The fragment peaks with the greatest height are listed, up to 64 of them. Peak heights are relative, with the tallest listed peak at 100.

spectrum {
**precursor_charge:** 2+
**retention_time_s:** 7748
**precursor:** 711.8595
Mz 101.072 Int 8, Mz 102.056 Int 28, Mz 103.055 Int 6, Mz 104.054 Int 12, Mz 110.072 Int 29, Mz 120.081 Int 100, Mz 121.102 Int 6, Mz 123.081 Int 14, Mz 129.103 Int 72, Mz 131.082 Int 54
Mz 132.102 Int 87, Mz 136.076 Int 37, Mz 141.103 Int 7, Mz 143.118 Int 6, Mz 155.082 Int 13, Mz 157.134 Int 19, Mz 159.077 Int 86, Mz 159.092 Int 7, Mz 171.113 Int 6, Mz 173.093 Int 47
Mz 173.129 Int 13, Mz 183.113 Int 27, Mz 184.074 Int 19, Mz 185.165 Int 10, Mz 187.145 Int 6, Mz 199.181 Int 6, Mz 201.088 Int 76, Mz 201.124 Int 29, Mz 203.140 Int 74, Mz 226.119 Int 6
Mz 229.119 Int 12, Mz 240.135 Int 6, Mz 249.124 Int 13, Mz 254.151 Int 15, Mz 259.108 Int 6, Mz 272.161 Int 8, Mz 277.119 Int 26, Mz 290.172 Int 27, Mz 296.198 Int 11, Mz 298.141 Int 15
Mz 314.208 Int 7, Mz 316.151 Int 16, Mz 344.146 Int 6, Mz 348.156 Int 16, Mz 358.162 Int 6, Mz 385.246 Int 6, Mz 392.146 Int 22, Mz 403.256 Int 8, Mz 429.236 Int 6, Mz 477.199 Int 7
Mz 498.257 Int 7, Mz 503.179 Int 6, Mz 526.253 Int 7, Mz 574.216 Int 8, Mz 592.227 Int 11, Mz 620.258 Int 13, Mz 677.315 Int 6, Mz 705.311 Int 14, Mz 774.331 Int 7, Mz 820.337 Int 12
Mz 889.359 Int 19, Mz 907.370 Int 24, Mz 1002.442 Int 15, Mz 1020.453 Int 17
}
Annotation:
m/z 132.102: y1
m/z 203.140: y2
m/z 290.172: y3
m/z 403.256: y4
m/z 201.088: b2
m/z 348.156: b3
m/z 477.199: b4
m/z 592.227: b5
m/z 705.311: b6
m/z 820.337: b7
m/z 907.370: b8
m/z 1020.453: b9
m/z 272.161: y3-H2O
m/z 385.246: y4-H2O
m/z 574.216: b5-H2O
m/z 889.359: b8-H2O
m/z 1002.442: b9-H2O
m/z 173.093: a2
m/z 677.315: a6
m/z 131.082: int. SA-CO
m/z 159.077: int. SA
m/z 173.129: int. SL-CO
m/z 183.113: int. SL-H2O
m/z 201.124: int. SL
m/z 229.119: int. DL
m/z 249.124: int. EF-CO
m/z 259.108: int. EF-H2O
m/z 277.119: int. EF
m/z 296.198: int. SLL-H2O
m/z 298.141: int. LDS-H2O
m/z 314.208: int. SLL
m/z 316.151: int. LDS
m/z 344.146: int. DLD
m/z 358.162: int. EDL
m/z 392.146: int. FED
m/z 429.236: int. LDSL
m/z 102.056: imm E
m/z 120.081: imm F
Possible peptides:
1. AEFEDLDSLLSAL | 99%
Formula: C63H99N13O24; Matched intensity: 73%; Source protein: Eukaryotic translation initiation factor 4B (Eif4b, Q8BGD9)

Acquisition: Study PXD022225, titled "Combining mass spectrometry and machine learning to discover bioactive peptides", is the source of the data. organism=Mus musculus. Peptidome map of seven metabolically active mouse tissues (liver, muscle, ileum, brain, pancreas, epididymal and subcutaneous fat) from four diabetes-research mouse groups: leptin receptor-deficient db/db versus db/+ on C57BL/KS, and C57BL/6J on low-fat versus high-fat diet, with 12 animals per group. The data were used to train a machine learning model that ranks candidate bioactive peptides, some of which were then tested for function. Protease treatment was omitted before the peptides were measured. Tandem mass spectra were obtained by HCD.